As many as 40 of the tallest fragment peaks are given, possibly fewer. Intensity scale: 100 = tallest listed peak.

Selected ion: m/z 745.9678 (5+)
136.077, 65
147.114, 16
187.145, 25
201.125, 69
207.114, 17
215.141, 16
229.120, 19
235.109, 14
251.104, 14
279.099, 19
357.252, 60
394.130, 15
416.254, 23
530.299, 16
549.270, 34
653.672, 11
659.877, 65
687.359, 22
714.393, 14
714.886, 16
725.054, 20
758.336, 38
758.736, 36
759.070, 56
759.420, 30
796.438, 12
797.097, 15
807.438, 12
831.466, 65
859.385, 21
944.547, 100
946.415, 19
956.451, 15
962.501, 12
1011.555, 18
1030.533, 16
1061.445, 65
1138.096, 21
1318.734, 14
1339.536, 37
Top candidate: DLDREETSDYN[Deamidated]ITLTVMDHGTPPLSTESHIPLK [90%]
Modifications: deamidation on N11 | Molecular formula: C160H253N41O59S | Precursor mass error: +6.7 ppm | Intensity explained: 66% | Protein's organism: Homo sapiens | Precursor neutral mass: 3724.803 Da
What each peak is: 136.08 [imm(Y)], 147.11 [y1], 187.15 [int(IT-CO)], 201.13 [a2], 215.14 [int(IT)], 229.12 [b2], 251.10 [int(DY-CO)], 279.10 [int(DY)], 357.25 [y3], 394.13 [int(DYN[Deamidated])], 653.67 [y18+++], 659.88 [y12++], 687.36 [y19+++], 725.05 [y20+++], 758.34 [b6], 758.74 [y21+++], 759.07 [y21+++ isotope], 796.44 [y22+++], 807.44 [y15++], 859.39 [b7], 946.42 [b8], 1011.56 [y9], 1030.53 [y19++], 1061.45 [b9], 1318.73 [y12], 1339.54 [b11]

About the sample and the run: The sample derives from Homo sapiens. Digestion enzyme: trypsin. Acquired with HCD fragmentation.